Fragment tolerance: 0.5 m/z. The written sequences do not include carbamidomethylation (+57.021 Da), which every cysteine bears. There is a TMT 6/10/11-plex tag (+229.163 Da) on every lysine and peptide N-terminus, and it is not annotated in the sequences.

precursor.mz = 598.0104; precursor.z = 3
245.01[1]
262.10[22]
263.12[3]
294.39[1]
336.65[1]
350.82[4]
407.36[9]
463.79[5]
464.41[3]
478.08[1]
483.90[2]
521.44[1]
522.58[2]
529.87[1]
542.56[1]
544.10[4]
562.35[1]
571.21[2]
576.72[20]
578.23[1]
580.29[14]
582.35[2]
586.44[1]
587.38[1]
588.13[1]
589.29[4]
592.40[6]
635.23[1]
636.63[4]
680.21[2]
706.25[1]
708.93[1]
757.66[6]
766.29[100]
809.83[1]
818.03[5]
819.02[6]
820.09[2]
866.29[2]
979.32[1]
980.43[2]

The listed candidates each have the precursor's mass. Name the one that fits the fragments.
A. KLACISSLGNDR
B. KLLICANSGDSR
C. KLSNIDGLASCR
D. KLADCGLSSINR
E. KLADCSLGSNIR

Choice B, KLLICANSGDSR.

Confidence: 99%
Marked peaks:
- 262.10: y2
- 866.29: y8
- 350.82: b2^2
- 407.36: b3^2
- 463.79: b4^2
- 544.10: b5^2
- 636.63: b7^2
- 766.29: b10^2